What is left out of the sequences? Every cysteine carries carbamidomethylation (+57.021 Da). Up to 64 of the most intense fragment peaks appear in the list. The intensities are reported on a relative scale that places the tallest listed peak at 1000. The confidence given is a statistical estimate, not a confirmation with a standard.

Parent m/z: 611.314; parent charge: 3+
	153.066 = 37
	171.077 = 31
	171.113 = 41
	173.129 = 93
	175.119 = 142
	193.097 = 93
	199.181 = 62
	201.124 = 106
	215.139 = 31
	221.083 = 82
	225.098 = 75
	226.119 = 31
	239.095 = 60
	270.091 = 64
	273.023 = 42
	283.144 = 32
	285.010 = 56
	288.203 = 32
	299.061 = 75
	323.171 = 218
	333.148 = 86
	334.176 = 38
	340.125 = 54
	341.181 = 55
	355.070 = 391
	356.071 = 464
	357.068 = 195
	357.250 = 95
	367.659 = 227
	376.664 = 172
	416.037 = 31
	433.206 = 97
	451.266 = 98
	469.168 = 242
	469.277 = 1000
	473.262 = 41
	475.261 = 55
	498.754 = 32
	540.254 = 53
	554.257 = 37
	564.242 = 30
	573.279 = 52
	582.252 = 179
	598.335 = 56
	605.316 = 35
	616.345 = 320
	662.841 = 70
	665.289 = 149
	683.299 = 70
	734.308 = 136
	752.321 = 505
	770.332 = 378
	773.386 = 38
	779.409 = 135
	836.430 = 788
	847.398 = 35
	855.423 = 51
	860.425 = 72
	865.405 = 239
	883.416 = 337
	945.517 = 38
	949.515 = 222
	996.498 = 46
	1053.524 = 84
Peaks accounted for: -
Best match: no reliable match
Neutral mass: 1830.920 Da

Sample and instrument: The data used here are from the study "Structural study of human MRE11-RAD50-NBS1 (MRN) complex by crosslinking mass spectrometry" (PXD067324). The sample derives from Homo sapiens. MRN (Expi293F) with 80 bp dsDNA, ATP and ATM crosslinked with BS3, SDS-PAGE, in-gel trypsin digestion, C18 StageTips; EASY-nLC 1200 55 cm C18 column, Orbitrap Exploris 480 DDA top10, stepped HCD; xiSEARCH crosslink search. Conditions of this sample: material: purified recombinant MRN complex with ATM and DNA; strain: Expi293F (expression host); treatment: BS3 crosslinking with 80 bp dsDNA, ATP and ATM; extract: in-gel trypsin digest. Digestion protease: trypsin. MS used: Orbitrap Exploris 480. These are deconvoluted peaks, so an ion of higher charge, the precursor included, can appear at its 1+ m/z.